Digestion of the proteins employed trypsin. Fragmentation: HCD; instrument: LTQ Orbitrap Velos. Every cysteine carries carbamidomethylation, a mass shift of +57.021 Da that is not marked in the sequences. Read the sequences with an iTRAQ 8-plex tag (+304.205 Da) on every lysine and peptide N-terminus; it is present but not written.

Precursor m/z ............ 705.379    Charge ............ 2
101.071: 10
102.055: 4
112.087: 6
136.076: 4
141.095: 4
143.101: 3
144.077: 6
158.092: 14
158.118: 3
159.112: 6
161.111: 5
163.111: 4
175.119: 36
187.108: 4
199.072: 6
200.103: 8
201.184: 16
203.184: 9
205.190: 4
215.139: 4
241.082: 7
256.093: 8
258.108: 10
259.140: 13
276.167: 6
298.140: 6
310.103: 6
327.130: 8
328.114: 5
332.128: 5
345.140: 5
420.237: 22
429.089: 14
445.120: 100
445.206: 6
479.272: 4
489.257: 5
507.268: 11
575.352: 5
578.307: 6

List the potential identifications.
1) DSAQESVITR - confident, 99%

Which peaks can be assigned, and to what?
175.119 (y1), 420.237 (b1), 158.092 (y1-NH3), 259.140 (y2-NH3), 507.268 (b2), 101.071 (imm(Q)), 327.130 (int(QES-H2O)), 578.307 (b3), 112.087 (imm(R-NH3)), 276.167 (y2), 345.140 (int(QES)), 575.352 (y5), 489.257 (b2-H2O), 102.055 (imm(E)), 479.272 (a2)

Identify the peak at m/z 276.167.
The identity of the m/z 276.167 peak is y2: the last 2 residues (TR), charge 1+.

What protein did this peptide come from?
RAB GTPase activating protein 1-like (Rabgap1l, A0A8I6AXS5, Rattus norvegicus), residues 571 to 580.

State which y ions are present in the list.
y1, y2 and y5.

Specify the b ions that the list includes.
b1, b2 and b3.